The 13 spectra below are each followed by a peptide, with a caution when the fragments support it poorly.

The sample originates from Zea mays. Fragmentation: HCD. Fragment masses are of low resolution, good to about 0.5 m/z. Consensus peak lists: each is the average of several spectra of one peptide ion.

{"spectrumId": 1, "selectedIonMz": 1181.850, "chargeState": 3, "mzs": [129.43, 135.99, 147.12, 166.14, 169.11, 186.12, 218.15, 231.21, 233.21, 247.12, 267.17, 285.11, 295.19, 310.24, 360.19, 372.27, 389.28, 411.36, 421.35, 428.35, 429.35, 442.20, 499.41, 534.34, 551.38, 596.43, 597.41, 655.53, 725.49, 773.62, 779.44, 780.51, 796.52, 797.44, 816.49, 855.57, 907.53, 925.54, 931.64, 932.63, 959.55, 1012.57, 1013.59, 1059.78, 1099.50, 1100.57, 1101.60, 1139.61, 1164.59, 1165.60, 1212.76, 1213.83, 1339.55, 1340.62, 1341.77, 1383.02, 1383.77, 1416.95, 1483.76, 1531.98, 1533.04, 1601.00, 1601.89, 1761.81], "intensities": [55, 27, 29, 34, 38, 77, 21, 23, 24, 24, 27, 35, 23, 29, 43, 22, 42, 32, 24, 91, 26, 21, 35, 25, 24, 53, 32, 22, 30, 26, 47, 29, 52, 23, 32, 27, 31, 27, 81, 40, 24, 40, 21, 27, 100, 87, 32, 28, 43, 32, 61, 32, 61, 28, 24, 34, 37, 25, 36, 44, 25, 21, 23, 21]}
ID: GQVM(+15.99)FSISPQEHYFDC(+57.02)PYQ(+0.98)ISSEAEGQTYK
P(correct): 50%
Other candidates: GQVM(+15.99)FSISPQ(+0.98)EHYFDC(+57.02)PYQISSEAEGQTYK (confidence 45%)
Annotation for the leading candidate: [(147.12, "y1"), (310.24, "y2"), (411.36, "y3"), (596.43, "y5"), (725.49, "y6"), (796.52, "y7"), (925.54, "y8"), (1012.57, "y9"), (1099.50, "y10"), (1212.76, "y11"), (1601.89, "y14"), (1761.81, "y15"), (1339.55, "y22(2+)"), (1383.02, "y23(2+)"), (186.12, "b2"), (285.11, "b3"), (779.44, "b7"), (169.11, "b2-NH3"), (267.17, "b3-H2O"), (551.38, "a5"), (135.99, "immonium Y"), (780.51, "b7+i"), (797.44, "y7+i"), (1013.59, "y9+i"), (1100.57, "y10+i"), (1213.83, "y11+i")]

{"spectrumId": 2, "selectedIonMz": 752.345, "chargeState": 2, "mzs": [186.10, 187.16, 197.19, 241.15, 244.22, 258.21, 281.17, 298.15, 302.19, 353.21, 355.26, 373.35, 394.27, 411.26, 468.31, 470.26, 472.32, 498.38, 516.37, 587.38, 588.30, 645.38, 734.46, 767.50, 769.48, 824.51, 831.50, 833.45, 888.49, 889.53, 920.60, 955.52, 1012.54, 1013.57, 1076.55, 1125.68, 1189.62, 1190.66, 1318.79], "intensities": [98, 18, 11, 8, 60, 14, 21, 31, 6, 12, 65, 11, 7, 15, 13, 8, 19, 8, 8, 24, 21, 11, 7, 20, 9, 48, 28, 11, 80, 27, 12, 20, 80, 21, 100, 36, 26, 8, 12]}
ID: GQELGMGPM(+15.99)DVEPK
P(correct): 99%
Annotation: [(244.22, "y2"), (373.35, "y3"), (472.32, "y4"), (587.38, "y5"), (734.46, "y6"), (831.50, "y7"), (888.49, "y8"), (1076.55, "y10"), (1189.62, "y11"), (1318.79, "y12"), (186.10, "b2"), (355.26, "y3-H2O"), (298.15, "b3-NH3"), (411.26, "b4-NH3"), (468.31, "b5-NH3"), (645.38, "a7"), (889.53, "y8+i"), (1190.66, "y11+i")]

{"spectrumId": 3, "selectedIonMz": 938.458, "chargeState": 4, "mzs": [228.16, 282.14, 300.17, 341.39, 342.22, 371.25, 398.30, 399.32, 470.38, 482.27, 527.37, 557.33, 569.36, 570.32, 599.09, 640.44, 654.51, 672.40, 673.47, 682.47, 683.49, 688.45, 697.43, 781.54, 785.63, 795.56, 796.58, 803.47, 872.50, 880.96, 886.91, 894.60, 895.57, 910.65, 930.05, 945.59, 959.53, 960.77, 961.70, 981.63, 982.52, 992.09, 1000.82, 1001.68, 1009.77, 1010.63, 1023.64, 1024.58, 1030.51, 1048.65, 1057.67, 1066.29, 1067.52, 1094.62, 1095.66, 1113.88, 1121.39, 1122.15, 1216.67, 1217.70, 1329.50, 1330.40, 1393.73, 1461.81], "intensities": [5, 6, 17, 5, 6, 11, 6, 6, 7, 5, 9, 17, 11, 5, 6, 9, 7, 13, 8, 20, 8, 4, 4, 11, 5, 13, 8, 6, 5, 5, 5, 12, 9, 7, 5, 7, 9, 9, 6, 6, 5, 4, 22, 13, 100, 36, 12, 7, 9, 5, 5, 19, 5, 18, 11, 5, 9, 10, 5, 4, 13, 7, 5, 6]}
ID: IPEDQVLVEAPSDVQLPPEHNLNGEASSLN(+0.98)GHTDK
P(correct): 99%
Annotation: [(557.33, "y5"), (672.40, "y6"), (872.50, "y8"), (959.53, "y9"), (1030.51, "y10"), (1216.67, "y12"), (1009.77, "y19(2+)"), (1066.29, "y20(2+)"), (1329.50, "y25(2+)"), (682.47, "b6"), (795.56, "b7"), (894.60, "b8"), (1023.64, "b9"), (1094.62, "b10"), (1393.73, "b13"), (482.27, "y4-H2O"), (683.49, "b6+i"), (796.58, "b7+i"), (895.57, "b8+i"), (1024.58, "b9+i"), (1095.66, "b10+i"), (1217.70, "y12+i")]

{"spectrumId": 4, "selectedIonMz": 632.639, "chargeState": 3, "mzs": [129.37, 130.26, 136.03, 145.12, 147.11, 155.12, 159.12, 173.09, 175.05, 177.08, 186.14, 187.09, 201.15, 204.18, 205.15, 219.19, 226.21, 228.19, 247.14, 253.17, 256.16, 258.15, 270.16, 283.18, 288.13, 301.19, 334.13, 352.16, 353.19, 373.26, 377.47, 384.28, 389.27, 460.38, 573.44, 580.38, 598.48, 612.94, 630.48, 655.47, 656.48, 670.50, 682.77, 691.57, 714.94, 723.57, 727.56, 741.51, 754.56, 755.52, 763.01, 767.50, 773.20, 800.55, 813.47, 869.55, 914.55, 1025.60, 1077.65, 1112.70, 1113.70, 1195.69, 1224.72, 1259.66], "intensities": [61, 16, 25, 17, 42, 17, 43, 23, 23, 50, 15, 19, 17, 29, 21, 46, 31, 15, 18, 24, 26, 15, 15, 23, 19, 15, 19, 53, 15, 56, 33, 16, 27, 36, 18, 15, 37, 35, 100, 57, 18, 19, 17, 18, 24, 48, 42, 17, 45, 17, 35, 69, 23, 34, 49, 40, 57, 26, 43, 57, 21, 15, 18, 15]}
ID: GFM(+15.99)VWM(+15.99)SGVDVGPKPEK
P(correct): 95%
Annotation: [(147.11, "y1"), (373.26, "y3"), (598.48, "y5"), (655.47, "y6"), (754.56, "y7"), (869.55, "y8"), (1025.60, "y10"), (1112.70, "y11"), (1259.66, "y12"), (630.48, "y12(2+)"), (723.57, "y13(2+)"), (773.20, "y14(2+)"), (352.16, "b3"), (258.15, "y2-H2O"), (580.38, "y5-H2O"), (334.13, "b3-H2O"), (187.09, "b2-H2O or y3(2+)"), (159.12, "immonium W"), (353.19, "b3+i"), (656.48, "y6+i"), (755.52, "y7+i"), (1113.70, "y11+i")]

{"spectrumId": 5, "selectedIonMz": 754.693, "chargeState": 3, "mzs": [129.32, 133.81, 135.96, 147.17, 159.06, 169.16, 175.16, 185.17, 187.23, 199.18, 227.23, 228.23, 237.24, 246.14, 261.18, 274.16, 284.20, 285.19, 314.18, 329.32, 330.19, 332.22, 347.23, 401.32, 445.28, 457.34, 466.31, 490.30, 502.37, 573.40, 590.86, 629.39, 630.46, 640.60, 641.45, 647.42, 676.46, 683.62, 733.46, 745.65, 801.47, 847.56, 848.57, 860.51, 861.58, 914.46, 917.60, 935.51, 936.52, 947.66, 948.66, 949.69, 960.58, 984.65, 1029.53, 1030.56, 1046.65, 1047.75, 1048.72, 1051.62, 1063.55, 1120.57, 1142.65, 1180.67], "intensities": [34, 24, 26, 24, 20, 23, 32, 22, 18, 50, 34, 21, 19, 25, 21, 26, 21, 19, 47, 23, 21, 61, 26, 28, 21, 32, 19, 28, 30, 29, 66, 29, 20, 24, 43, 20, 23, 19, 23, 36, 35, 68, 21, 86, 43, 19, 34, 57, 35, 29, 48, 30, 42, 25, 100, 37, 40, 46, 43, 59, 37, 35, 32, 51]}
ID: HVQTYN(+0.98)GLDIC(+57.02)INC(+57.02)AGIANK
P(correct): 98%
Annotation: [(147.17, "y1"), (261.18, "y2"), (332.22, "y3"), (445.28, "y4"), (502.37, "y5"), (573.40, "y6"), (733.46, "y7"), (847.56, "y8"), (960.58, "y9"), (1120.57, "y10"), (237.24, "b2"), (466.31, "b4"), (629.39, "b5"), (801.47, "b7"), (401.32, "b7(2+)"), (914.46, "b8"), (1029.53, "b9"), (1142.65, "b10"), (314.18, "y3-H2O"), (347.23, "b3-H2O"), (848.57, "y8+i"), (1030.56, "b9+i")]

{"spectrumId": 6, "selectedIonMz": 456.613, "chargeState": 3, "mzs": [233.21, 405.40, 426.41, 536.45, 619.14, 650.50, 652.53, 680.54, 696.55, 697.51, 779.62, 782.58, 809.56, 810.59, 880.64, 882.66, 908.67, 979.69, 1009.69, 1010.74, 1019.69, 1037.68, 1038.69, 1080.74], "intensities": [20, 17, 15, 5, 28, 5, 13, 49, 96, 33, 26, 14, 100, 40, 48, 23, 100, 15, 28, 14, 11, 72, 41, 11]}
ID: IESRPLILVEAK
P(correct): 90%
Annotation: [(882.66, "y8"), (696.55, "b6"), (809.56, "b7"), (405.40, "b7(2+)"), (619.14, "y11-H2O(2+)"), (697.51, "b6+i"), (810.59, "b7+i")]

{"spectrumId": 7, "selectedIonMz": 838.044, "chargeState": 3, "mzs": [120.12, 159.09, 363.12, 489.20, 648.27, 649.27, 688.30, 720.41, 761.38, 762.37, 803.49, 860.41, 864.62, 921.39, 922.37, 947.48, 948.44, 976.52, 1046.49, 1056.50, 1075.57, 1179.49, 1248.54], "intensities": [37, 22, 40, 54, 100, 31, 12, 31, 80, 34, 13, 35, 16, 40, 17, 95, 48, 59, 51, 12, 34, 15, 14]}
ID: GEAM(+15.99)QDASDAANSAMVSVIGLDSEK
P(correct): 65%
Other candidates: GEAMQDASDAANSAM(+15.99)VSVIGLDSEK (confidence 20%)
Annotation for the leading candidate: [(363.12, "y3"), (648.27, "y6"), (761.38, "y7"), (860.41, "y8"), (947.48, "y9"), (1046.49, "y10"), (1248.54, "y12"), (921.39, "b9"), (1075.57, "b22(2+)"), (159.09, "a2"), (649.27, "y6+i"), (762.37, "y7+i"), (922.37, "b9+i"), (948.44, "y9+i")]

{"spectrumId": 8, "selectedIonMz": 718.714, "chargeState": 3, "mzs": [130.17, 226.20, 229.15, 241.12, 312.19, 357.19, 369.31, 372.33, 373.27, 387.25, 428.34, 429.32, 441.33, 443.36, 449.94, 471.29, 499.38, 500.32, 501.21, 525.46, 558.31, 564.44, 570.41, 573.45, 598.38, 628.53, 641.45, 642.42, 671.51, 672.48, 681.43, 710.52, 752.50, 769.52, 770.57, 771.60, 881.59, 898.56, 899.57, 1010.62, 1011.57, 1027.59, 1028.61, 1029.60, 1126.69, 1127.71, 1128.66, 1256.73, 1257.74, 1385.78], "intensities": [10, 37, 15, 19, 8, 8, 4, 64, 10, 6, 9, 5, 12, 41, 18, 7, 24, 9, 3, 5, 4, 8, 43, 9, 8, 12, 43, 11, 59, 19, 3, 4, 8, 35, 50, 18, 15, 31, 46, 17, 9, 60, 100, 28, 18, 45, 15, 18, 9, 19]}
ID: KVEAAAAQEEVEEVVEAPKK
P(correct): 99%
Annotation: [(372.33, "y3"), (443.36, "y4"), (671.51, "y6"), (770.57, "y7"), (899.57, "y8"), (1028.61, "y9"), (1127.71, "y10"), (564.44, "y10(2+)"), (1256.73, "y11"), (1385.78, "y12"), (357.19, "b3"), (428.34, "b4"), (499.38, "b5"), (570.41, "b6"), (641.45, "b7"), (769.52, "b8"), (898.56, "b9"), (449.94, "b9(2+)"), (1027.59, "b10"), (1126.69, "b11"), (628.53, "b12(2+)"), (130.17, "y1-NH3"), (1010.62, "y9-H2O"), (471.29, "a5"), (881.59, "y8-H2O or b9-NH3"), (373.27, "y3+i"), (500.32, "b5+i"), (642.42, "b7+i"), (672.48, "y6+i"), (771.60, "y7+i"), (1011.57, "y9-H2O+i"), (1029.60, "y9+i"), (1128.66, "y10+i"), (1257.74, "y11+i")]

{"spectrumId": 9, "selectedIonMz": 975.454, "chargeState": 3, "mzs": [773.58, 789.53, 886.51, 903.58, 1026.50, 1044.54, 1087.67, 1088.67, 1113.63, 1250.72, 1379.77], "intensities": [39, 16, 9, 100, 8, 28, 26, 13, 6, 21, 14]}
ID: HSPMYDELASNSNVEYIAGGATQNSIR
P(correct): 60%
Annotation: [(789.53, "y7"), (903.58, "y9"), (1087.67, "y11"), (1250.72, "y12"), (1379.77, "y13"), (1044.54, "b9"), (773.58, "b14(2+)"), (886.51, "y9-NH3"), (1026.50, "b9-H2O"), (1113.63, "b10-H2O"), (1088.67, "y11+i")]

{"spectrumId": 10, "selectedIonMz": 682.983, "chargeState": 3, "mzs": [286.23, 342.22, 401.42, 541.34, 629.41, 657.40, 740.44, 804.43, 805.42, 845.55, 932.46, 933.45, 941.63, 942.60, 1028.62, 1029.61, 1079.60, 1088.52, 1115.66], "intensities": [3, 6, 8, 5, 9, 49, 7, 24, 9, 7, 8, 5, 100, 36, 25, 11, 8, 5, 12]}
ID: HEWGFM(+15.99)QSSPDEAQLLR
P(correct): 70%
Other candidates: HEW(+15.99)GFMQSSPDEAQLLR (confidence 20%)
Annotation for the leading candidate: [(401.42, "y3"), (941.63, "y8"), (1028.62, "y9"), (1115.66, "y10"), (657.40, "b5"), (804.43, "b6"), (932.46, "b7"), (1088.52, "b9-H2O"), (629.41, "a5"), (805.42, "b6+i"), (933.45, "b7+i"), (942.60, "y8+i"), (1029.61, "y9+i")]

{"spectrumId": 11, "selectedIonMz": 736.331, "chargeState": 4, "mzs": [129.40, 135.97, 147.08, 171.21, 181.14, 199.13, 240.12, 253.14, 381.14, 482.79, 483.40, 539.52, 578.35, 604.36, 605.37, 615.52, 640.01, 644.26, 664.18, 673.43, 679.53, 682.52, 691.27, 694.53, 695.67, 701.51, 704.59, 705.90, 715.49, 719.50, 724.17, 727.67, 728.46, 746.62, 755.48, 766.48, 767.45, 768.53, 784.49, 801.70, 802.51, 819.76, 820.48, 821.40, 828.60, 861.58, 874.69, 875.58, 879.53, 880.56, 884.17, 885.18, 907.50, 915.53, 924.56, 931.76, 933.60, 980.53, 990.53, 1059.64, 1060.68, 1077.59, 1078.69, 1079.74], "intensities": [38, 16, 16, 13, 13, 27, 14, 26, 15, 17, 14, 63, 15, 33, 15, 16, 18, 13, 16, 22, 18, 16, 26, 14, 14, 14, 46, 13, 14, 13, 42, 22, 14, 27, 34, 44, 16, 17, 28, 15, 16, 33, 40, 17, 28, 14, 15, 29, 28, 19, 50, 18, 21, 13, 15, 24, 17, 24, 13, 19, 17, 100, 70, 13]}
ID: HDSTYSESKEDTEEQVPTISTNTESK
P(correct): 99%
Annotation: [(147.08, "y1"), (578.35, "y5"), (766.48, "y7"), (879.53, "y8"), (980.53, "y9"), (1077.59, "y10"), (539.52, "y10(2+)"), (253.14, "b2"), (604.36, "b5"), (691.27, "b6"), (907.50, "b8"), (755.48, "b13(2+)"), (819.76, "b14(2+)"), (884.17, "b15(2+)"), (933.60, "b16(2+)"), (1059.64, "y10-H2O"), (924.56, "b16-H2O(2+)"), (679.53, "y6 or y18(3+)"), (605.37, "b5+i"), (767.45, "y7+i"), (880.56, "y8+i"), (1078.69, "y10+i")]

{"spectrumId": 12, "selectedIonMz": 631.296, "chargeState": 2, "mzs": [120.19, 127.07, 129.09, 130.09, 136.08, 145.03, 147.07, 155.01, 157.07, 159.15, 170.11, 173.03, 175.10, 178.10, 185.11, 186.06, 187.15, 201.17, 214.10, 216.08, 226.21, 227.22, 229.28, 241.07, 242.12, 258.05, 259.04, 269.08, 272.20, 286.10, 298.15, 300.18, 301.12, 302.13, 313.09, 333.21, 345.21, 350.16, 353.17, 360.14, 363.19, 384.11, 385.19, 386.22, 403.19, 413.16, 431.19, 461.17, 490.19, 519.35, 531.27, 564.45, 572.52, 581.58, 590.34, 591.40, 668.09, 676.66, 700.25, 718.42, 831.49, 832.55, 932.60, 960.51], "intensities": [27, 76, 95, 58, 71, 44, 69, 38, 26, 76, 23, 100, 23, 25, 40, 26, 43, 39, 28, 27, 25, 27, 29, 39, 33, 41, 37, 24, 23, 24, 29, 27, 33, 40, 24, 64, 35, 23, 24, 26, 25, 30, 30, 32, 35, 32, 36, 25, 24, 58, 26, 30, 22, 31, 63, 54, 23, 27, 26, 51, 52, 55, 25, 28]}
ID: GDEELQAWWK
P(correct): 99%
Annotation: [(147.07, "y1"), (333.21, "y2"), (519.35, "y3"), (590.34, "y4"), (718.42, "y5"), (831.49, "y6"), (960.51, "y7"), (173.03, "b2"), (302.13, "b3"), (431.19, "b4"), (129.09, "y1-H2O"), (413.16, "b4-H2O"), (145.03, "a2"), (403.19, "a4"), (159.15, "immonium W")]

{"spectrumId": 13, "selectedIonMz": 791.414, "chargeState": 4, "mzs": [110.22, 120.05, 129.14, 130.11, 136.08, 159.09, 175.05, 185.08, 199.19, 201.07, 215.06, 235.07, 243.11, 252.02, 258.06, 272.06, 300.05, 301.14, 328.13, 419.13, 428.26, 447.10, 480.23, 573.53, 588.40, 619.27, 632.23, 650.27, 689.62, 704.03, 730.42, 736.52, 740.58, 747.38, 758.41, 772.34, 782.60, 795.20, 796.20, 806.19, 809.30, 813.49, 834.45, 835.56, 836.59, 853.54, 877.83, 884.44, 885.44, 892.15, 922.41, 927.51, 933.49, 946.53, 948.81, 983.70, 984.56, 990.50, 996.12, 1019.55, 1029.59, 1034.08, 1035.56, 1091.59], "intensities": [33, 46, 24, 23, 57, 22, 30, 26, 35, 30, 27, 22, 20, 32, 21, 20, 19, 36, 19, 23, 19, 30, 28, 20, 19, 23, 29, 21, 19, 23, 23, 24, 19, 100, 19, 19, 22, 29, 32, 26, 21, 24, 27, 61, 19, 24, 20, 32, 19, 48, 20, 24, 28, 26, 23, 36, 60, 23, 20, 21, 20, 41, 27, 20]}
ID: HNIDITDILHPDGNN(+0.98)LLAVLVHPPDHPGK
P(correct): 60%
Other candidates: HNIDITDILHPDGN(+0.98)NLLAVLVHPPDHPGK (confidence 35%)
Annotation for the leading candidate: [(301.14, "y3"), (650.27, "y6"), (747.38, "y7"), (884.44, "y8"), (983.70, "y9"), (996.12, "y19(2+)"), (252.02, "b2"), (480.23, "b4"), (809.30, "b7"), (922.41, "b8"), (1035.56, "b9"), (892.15, "b16(2+)"), (984.56, "b18(2+)"), (1034.08, "b19(2+)"), (129.14, "y1-H2O"), (235.07, "b2-NH3"), (632.23, "y18(3+) or y6-H2O"), (110.22, "immonium H"), (885.44, "y8+i")]